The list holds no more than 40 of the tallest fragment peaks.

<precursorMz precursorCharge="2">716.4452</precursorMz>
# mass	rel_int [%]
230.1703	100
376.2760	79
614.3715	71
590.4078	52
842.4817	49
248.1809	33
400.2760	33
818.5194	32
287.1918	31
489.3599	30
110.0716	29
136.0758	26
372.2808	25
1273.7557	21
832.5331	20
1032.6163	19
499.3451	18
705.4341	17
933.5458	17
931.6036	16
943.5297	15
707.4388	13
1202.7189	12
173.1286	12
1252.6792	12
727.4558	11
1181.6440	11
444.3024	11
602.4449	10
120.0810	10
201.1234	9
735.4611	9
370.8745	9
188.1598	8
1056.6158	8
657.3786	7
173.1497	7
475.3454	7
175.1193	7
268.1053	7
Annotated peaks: {"376.2760": "y1", "489.3599": "y2", "590.4078": "y3", "705.4341": "y4", "818.5194": "y5", "933.5458": "y6", "1032.6163": "y7", "287.1918": "b1", "400.2760": "b2", "499.3451": "b3", "614.3715": "b4", "727.4558": "b5", "842.4817": "b6", "943.5297": "b7", "1056.6158": "b8", "372.2808": "a2", "707.4388": "parent-H2O++", "230.1703": "whole tag"}
Candidate: (tmt)-GIVDLDTLK(tmt)
Confidence: almost certain, 99%
PTMs: a TMT 6/10/11-plex tag on the N-terminus and a TMT 6/10/11-plex tag on K9 | Molecular formula: C59[13C]8H116N12[15N]2O19 | Bond coverage: 8 of 8 | Protein: TelA-like protein SAV1406 (SAV1406, P60107) | Position in protein: 318-326 | Precursor neutral mass: 1430.876 Da

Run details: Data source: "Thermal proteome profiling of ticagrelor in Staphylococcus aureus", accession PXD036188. The sample was sourced from Staphylococcus aureus. Conditions of this sample: tmt mix: ticagrelor doses and temperatures (2D thermal proteome profiling). The sample was digested using trypsin. Spectra were acquired on Q Exactive.